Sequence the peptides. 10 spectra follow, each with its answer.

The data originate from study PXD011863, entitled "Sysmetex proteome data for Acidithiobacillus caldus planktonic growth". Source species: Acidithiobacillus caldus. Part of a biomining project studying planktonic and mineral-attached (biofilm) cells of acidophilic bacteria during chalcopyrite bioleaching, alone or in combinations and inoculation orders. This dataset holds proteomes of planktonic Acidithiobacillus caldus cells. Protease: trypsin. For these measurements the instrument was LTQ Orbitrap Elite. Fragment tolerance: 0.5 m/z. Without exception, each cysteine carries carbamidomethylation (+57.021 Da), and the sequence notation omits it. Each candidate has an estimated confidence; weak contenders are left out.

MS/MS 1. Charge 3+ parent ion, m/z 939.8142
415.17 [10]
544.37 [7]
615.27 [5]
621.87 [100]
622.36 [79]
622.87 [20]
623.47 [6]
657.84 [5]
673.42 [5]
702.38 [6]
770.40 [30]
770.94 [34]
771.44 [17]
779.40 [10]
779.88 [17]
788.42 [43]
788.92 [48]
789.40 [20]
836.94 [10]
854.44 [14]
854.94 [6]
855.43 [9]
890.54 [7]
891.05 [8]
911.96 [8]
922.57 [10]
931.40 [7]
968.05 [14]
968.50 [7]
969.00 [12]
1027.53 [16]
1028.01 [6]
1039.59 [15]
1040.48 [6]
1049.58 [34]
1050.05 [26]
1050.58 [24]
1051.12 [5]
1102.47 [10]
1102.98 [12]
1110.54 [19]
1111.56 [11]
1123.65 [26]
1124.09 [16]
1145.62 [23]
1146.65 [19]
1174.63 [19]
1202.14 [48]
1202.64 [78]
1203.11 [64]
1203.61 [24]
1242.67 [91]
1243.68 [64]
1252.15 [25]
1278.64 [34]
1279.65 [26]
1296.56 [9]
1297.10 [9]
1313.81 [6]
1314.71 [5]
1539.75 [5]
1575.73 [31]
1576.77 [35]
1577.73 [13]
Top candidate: SPMVGTFYRAPAPEAPPFVEEGQLVK
Match confidence: strong, 90%
Other candidates: n/a
Modified residues: none; Formula: C130H197N31O37S; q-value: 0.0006
Annotation: b4 (415.17); y5 (544.37); y11++ (621.87); y6 (673.42); b7-H2O (702.38); y14++ (770.40); b15-H2O++ (779.40); b15++ (788.42); b16++ (836.94); y16++ (854.44); y18++ (968.05); b9 (1039.59); b9 isotope (1040.48); y19++ (1049.58); b10 (1110.54); b10 isotope (1111.56); y10 (1145.62); y10 isotope (1146.65); y22++ (1202.14); y11 (1242.67); y11 isotope (1243.68); y23++ (1252.15); b12 (1278.64); b12 isotope (1279.65); y12 (1313.81); y12 isotope (1314.71); y14 (1539.75); b15 (1575.73); b15 isotope (1576.77)

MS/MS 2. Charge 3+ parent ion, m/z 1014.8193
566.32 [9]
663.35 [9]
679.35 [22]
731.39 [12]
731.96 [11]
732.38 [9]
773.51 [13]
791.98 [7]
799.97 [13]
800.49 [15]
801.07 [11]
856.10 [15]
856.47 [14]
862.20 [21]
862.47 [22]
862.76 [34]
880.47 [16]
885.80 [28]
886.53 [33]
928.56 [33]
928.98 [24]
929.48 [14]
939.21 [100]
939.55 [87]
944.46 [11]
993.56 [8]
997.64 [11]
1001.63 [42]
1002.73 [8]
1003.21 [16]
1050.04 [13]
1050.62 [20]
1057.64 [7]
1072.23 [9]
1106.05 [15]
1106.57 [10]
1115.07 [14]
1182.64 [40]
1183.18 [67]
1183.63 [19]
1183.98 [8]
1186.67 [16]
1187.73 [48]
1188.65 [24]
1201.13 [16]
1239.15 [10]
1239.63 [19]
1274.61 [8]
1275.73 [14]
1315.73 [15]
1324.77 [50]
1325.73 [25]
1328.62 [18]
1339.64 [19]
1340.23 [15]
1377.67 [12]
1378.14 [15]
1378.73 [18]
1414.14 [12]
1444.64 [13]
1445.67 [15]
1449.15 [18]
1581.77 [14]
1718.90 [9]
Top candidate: LDHEALHQLEEEHHHWVEEANAVAAK
Match confidence: very strong, 99%
Other candidates: n/a
Modified residues: none; Formula: C133H196N40O43; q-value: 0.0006
Annotation: b5 (566.32); b6 (679.35); y13++ (731.39); y8 (773.51); y14++ (799.97); b21+++ (862.47); b15++ (928.56); y24+++ (939.21); b8 (944.46); y17++ (993.56); y10 (1001.63); y10 isotope (1002.73); y18++ (1050.04); b9 (1057.64); y20++ (1182.64); b10 (1186.67); y11 (1187.73); y11 isotope (1188.65); y21++ (1239.15); y22++ (1274.61); b11 (1315.73); y12 (1324.77); y12 isotope (1325.73); y23++ (1339.64); b23++ (1377.67); b12 (1444.64); b25++ (1449.15); b13 (1581.77); b14 (1718.90)

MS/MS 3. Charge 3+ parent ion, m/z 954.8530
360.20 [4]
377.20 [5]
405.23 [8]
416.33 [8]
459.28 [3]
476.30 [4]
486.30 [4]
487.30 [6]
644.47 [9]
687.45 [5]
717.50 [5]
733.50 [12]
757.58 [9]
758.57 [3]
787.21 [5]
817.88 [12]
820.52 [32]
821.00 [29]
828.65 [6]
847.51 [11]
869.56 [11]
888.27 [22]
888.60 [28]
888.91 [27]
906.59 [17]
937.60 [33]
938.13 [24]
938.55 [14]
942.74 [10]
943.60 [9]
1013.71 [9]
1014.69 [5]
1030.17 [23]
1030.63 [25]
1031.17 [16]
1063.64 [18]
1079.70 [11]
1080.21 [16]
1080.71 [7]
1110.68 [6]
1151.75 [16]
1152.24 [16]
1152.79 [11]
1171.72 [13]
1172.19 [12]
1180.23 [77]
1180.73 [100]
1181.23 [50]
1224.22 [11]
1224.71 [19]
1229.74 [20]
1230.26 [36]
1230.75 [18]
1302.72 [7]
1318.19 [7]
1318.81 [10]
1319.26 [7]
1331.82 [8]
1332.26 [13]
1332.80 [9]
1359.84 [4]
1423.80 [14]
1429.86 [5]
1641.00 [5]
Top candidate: VTGFVGGSVGKPHPLSEAEANAILDRIK
Match confidence: very strong, 99%
Other candidates: n/a
Modified residues: none; Formula: C127H208N36O39; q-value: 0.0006
Annotation: a4 (377.20); b4 (405.23); y3 (416.33); a5 (476.30); b5-H2O (486.30); y5 (644.47); b15++ (717.50); y6 (757.58); y6 isotope (758.57); y23+++ (787.21); y15++ (820.52); y7 (828.65); y26+++ (888.27); y16++ (888.91); y17++ (937.60); y8 (942.74); y9 (1013.71); y9 isotope (1014.69); y19++ (1030.17); y20++ (1079.70); y22++ (1151.75); y23++ (1180.23); b25++ (1224.22); y24++ (1229.74); y26++ (1331.82); y13 (1429.86)

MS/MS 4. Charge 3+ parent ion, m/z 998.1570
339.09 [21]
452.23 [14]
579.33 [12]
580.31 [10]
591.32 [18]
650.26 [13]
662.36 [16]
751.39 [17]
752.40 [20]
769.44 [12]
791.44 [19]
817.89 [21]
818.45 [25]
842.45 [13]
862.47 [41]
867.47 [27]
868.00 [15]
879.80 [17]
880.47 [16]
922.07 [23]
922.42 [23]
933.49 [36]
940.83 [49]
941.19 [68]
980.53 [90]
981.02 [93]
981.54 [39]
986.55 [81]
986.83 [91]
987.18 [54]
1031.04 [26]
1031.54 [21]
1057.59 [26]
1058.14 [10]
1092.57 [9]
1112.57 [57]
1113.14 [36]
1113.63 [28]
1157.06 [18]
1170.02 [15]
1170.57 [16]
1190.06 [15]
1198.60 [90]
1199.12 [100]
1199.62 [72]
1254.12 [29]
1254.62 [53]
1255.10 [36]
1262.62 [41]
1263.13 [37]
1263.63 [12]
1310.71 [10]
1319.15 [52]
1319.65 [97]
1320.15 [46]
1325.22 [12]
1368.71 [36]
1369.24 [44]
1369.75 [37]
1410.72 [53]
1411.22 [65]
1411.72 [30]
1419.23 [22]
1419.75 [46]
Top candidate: QQVLQGDYTPEVRETMLAAAEAAGHGLH
Match confidence: very strong, 99%
Other candidates: n/a
Modified residues: none; Formula: C128H202N38O43S; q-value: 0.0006
Annotation: b3-NH3 (339.09); b4-NH3 (452.23); b5-H2O (579.33); y6 (591.32); y7 (662.36); b7-H2O (751.39); b7-NH3 (752.40); b7 (769.44); y8 (791.44); y16++ (817.89); y24+++ (842.45); y9 (862.47); y17++ (867.47); y25+++ (879.80); y10 (933.49); y19++ (980.53); b20-H2O++ (1092.57); y21++ (1112.57); b21-H2O++ (1157.06); y22++ (1170.02); y23++ (1198.60); y24++ (1262.62); y25++ (1319.15); b25-H2O++ (1325.22); y26++ (1368.71); b27++ (1419.23)

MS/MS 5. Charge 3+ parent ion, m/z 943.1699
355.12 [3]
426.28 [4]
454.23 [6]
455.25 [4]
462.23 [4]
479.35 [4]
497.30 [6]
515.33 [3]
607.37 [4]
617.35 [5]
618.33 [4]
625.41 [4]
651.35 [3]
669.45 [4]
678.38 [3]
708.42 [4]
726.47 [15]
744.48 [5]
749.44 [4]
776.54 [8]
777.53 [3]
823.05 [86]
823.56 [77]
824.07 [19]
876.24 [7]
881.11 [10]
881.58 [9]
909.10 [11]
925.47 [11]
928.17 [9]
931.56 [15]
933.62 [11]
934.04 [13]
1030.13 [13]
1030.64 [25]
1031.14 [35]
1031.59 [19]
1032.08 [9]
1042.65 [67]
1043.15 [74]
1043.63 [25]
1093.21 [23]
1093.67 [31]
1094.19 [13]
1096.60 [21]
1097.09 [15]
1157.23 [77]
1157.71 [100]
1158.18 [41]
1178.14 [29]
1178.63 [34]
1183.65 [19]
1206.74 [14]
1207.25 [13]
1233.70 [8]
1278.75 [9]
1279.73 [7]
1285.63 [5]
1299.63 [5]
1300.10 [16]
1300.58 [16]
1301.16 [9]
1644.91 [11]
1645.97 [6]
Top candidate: LASGSVGATPVAGDPRQEAIAALQSLGYK
Match confidence: strong, 90%
Other candidates: n/a
Modified residues: none; Formula: C123H203N35O41; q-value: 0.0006
Annotation: y4-H2O (462.23); b6-H2O (497.30); b6 (515.33); b8-H2O (625.41); y6-NH3 (678.38); b9-H2O (726.47); b9 (744.48); y15++ (823.05); y17++ (909.10); y9-NH3 (933.62); y20++ (1042.65); y21++ (1093.21); y23++ (1157.23); b14 (1183.65); y24++ (1206.74); y26++ (1278.75); y15 (1644.91); y15 isotope (1645.97)

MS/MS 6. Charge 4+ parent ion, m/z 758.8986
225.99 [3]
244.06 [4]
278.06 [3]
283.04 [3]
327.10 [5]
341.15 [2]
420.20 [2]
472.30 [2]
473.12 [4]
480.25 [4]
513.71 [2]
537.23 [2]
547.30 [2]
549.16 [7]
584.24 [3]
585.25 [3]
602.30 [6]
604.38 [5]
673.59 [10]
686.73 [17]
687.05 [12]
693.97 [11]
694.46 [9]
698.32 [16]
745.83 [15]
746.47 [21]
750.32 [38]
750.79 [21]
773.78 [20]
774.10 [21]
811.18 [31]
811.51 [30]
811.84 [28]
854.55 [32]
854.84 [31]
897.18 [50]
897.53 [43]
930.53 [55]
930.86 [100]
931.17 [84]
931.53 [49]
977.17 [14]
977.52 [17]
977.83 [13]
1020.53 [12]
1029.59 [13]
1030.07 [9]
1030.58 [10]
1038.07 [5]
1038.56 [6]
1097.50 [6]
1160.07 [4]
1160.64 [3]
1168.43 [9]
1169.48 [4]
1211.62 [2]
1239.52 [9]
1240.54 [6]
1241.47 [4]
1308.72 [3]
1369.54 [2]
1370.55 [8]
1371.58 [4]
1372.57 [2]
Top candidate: NETQEIFIPVAERLGNEVIEFRDVSK
Match confidence: strong, 90%
Other candidates: n/a
Modified residues: none; Formula: C134H214N36O44; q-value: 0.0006
Annotation: b2-H2O (225.99); b2 (244.06); b3-H2O (327.10); b4 (473.12); b5-H2O (584.24); b5 (602.30); y5 (604.38); y18+++ (687.05); b6-NH3 (698.32); y20+++ (773.78); y21+++ (811.18); y22+++ (854.55); y23+++ (897.18); y24+++ (930.86); b18++ or y18-H2O++ (1020.53); y18++ (1029.59)

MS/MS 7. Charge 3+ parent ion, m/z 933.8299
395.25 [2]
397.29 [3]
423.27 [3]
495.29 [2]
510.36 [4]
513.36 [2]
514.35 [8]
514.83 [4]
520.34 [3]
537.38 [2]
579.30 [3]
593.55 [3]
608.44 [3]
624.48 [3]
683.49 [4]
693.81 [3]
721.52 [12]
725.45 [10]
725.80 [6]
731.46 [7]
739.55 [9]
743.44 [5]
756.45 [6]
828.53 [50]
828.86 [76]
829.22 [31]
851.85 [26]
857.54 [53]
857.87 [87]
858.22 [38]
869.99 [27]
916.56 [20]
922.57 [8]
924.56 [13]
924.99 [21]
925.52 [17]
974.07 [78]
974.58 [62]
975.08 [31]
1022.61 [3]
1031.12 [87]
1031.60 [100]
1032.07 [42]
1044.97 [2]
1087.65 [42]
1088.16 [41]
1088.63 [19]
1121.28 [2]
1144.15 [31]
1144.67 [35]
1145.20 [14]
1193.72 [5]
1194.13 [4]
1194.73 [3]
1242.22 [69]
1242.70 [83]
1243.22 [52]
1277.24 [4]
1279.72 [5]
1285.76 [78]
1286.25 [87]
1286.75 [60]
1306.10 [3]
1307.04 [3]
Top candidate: TQSPVLLNPQVHVTEEAPAETVQRR
Match confidence: very strong, 99%
Other candidates: n/a
Modified residues: none; Formula: C120H199N37O40; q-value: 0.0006
Annotation: b5-H2O (495.29); b5 (513.36); y9++ (514.35); b6-H2O (608.44); y12++ (693.81); b7-H2O (721.52); y19+++ (725.45); b7 (739.55); y13++ (743.44); y22+++ (828.86); y23+++ (857.87); b24-H2O+++ (869.99); y16-H2O++ (916.56); y16++ (925.52); y17++ (974.07); y18++ (1031.12); y19++ (1087.65); y20++ (1144.15); y21++ (1193.72); y22++ (1242.22); y11 or y23++ (1285.76)

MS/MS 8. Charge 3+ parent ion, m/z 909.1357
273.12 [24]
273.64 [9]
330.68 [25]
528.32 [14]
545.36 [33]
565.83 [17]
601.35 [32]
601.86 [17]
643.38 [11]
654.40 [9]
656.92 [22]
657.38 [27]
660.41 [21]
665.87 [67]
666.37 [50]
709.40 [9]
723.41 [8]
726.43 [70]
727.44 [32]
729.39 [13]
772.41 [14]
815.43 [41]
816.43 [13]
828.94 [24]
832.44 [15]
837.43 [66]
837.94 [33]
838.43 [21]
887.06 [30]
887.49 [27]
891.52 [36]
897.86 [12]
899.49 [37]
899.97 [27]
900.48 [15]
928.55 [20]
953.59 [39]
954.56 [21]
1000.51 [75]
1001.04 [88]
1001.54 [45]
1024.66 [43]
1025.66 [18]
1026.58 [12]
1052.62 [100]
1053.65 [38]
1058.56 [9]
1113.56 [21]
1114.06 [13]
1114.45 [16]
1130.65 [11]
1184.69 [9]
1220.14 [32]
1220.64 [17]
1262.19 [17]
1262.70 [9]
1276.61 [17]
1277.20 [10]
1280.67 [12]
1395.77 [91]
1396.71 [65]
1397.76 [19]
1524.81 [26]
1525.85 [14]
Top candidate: VLIREDLNVPMDEAGQIGDDTRIR
Match confidence: strong, 90%
Other candidates: n/a
Modified residues: none; Formula: C114H193N35O40S; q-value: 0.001
Annotation: y4++ (273.12); y5++ (330.68); y4-NH3 (528.32); y4 (545.36); y10++ (565.83); y11++ (601.35); y5-NH3 (643.38); y12-H2O++ (656.92); y5 (660.41); y12++ (665.87); b6-NH3 (709.40); y13++ (723.41); b6 (726.43); b6 isotope (727.44); y7-NH3 (815.43); y7-NH3 isotope (816.43); y7 (832.44); y15++ (837.43); y16++ (887.06); y8-NH3 (928.55); b8 (953.59); b8 isotope (954.56); y18++ (1000.51); b19-H2O++ or a9 (1024.66); b9 (1052.62); b9 isotope (1053.65); y10-NH3 or y20-H2O++ (1113.56); y10 (1130.65); y11-NH3 (1184.69); b11-H2O (1262.70); b23++ (1276.61); b11 (1280.67); b12 (1395.77); b12 isotope (1396.71); b13 (1524.81); b13 isotope (1525.85)

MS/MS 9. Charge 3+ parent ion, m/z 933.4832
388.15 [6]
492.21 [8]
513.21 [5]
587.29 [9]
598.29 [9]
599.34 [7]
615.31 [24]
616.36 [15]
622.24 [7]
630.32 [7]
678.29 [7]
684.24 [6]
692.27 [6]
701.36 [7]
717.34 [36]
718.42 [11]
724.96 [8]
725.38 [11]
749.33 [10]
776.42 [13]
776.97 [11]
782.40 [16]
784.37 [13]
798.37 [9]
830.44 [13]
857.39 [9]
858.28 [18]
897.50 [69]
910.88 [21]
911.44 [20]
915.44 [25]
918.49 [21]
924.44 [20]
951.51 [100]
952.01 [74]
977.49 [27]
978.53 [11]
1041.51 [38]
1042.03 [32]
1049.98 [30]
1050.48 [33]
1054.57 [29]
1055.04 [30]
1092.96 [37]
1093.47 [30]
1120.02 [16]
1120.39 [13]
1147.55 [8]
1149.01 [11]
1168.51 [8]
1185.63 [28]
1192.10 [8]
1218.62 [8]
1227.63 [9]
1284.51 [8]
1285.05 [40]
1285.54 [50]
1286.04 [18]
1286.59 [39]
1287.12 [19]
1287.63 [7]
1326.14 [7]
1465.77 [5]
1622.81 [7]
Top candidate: AVVAEEGGAIPPDFGVAQIFLPQDTTR
Match confidence: strong, 90%
Other candidates: n/a
Modified residues: none; Formula: C126H196N32O40; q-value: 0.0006
Annotation: y4 (492.21); y6 (717.34); y6 isotope (718.42); b9 (784.37); y7 (830.44); b10 (897.50); b19++ (911.44); y17++ (951.51); y8 (977.49); y8 isotope (978.53); b21++ (1041.51); y10 (1218.62)

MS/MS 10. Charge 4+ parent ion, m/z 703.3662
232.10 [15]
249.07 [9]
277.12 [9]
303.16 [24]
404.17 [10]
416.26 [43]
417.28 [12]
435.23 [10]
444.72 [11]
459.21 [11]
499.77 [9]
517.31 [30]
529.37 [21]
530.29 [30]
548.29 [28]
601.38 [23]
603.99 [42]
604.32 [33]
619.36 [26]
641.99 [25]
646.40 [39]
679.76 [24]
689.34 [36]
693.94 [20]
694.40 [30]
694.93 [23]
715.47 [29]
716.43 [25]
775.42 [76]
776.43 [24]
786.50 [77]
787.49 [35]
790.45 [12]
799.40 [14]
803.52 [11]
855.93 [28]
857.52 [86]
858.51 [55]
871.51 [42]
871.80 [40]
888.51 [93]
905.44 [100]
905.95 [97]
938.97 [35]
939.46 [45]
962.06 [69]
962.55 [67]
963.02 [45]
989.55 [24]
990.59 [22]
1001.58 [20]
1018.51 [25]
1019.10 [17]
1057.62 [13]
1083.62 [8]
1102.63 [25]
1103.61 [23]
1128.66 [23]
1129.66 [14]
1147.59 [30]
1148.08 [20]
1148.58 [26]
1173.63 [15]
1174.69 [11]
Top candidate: AQLEDLQEAAEERINVLLEEIQEK
Match confidence: strong, 90%
Other candidates: n/a
Modified residues: none; Formula: C120H200N32O45; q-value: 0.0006
Annotation: y3 (404.17); y7++ (444.72); y4 (517.31); y5 (646.40); y6 (775.42); y6 isotope (776.43); b15++ (855.93); y14++ (871.80); y7 (888.51); b16++ (905.44); b17++ (962.06); y8 (1001.58); b18++ (1018.51); b20++ (1147.59)